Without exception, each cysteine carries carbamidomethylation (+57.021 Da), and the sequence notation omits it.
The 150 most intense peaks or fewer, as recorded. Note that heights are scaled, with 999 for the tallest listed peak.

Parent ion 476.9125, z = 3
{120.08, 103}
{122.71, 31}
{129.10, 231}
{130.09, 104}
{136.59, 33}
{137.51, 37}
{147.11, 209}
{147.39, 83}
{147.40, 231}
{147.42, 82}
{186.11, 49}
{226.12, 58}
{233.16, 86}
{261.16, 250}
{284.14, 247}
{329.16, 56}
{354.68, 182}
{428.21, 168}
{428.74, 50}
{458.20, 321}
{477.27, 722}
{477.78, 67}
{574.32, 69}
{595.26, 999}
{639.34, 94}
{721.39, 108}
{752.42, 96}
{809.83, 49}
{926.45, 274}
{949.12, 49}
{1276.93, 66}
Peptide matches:
#1 RADDHIFALENK (confidence 0.99)
Monoisotopic mass: 1427.7157 Da; Mass error: -0.0 ppm; Backbone bonds with an ion: 7 of 11; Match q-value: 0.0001; Protein: Probable prefoldin subunit 6 (LOC113505957, A0A7E5WVT9); Species: Trichoplusia ni; Observed mass: 1427.716 Da; Order not fixed by the main ion series: R1-D4, L9-E10
Fragment matches:
120.08: imm(F)
129.10: y1-18
130.09: y1-17
147.11: y1
261.16: y2
354.68: b6^2
428.21: b7^2
458.20: b4
574.32: y5
595.26: b5
721.39: y6
926.45: b8

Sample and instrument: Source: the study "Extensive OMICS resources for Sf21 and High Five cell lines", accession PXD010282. Species in the dataset: Spodoptera frugiperda and Trichoplusia ni. Proteolysis: trypsin. Peaks come from MaxQuant's processed lists, in which most multiply charged fragments are given as 1+.